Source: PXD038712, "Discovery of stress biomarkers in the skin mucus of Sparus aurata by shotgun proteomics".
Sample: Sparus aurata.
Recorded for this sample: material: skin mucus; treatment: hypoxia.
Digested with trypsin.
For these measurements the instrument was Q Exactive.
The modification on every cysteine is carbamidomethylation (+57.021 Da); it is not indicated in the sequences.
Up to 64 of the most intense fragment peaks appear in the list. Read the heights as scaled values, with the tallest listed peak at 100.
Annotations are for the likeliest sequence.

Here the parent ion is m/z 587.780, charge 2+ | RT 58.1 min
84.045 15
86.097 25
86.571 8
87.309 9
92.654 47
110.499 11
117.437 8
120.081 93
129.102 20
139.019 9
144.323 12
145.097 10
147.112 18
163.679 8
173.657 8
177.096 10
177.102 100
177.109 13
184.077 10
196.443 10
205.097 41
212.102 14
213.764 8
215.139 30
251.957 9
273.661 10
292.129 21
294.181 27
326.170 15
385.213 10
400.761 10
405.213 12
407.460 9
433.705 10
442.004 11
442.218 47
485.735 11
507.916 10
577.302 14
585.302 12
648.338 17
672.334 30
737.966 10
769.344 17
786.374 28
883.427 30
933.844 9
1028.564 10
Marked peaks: 147.112 [y1], 294.181 [y2], 585.302 [y4], 672.334 [y5], 786.374 [y6], 883.427 [y7], 442.218 [y7^2+], 485.735 [y8^2+], 205.097 [b2], 292.129 [b3], 129.102 [y1-H2O], 405.213 [y3-NH3], 769.344 [y6-NH3], 433.705 [y7-NH3^2+], 177.102 [a2], 212.102 [internal-PN], 84.045 [immonium Q-NH3], 120.081 [immonium F]
Suggested sequence: GFSPNSYQFK 99%
Molecular formula: C55H75N13O16 | Source protein: Ig-like domain-containing protein (A0A671USN8) | Location: 266-275 | Species: Sparus aurata